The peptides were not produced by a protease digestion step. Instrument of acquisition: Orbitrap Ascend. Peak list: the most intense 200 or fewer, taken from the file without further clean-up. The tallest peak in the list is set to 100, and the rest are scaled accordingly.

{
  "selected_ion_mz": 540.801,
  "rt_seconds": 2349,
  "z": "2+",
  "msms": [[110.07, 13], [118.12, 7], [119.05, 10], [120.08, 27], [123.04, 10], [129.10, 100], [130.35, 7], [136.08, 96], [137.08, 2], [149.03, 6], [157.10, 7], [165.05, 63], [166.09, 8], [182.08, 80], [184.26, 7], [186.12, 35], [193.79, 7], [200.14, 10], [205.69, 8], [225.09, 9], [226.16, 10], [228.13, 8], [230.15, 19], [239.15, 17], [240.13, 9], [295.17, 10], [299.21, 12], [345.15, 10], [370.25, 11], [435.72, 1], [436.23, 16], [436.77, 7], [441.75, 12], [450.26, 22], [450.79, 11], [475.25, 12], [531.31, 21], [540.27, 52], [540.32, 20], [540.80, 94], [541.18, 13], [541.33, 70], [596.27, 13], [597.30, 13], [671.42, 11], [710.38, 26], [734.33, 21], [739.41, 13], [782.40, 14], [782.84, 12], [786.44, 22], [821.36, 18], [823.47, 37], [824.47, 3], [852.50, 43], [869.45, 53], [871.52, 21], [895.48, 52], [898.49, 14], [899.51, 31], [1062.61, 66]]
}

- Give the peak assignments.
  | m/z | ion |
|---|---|
| 182.08 | y(1) +Y |
| 295.17 | y(2) +L |
| 782.40 | y(6) |
| 895.48 | y(7) +L |
| 186.12 | b(2) +GK |
| 299.21 | b(3) +L |
| 786.44 | b(7) |
| 899.51 | b(8) +L |
| 450.26 | b(8)²⁺ |
| 441.75 | b(8)-NH3²⁺ |
| 871.52 | a(8) |
| 540.80 | p²⁺ |
| 136.08 | imm. Y |
| 137.08 | imm. Y iso1 |

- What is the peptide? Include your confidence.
  GKLTKEELY
Reliability: 95%
Other contenders: nothing close

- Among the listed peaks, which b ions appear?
  b2, b3, b7 and b8.

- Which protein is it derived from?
  Synergin gamma (SYNRG, Q9UMZ2), residues 348 to 356.

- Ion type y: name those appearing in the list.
  y1, y2, y6 and y7.

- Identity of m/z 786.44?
  m/z: 786.44 | Ion: b(7) | Description: the first 7 residues (GKLTKEE), charge 1+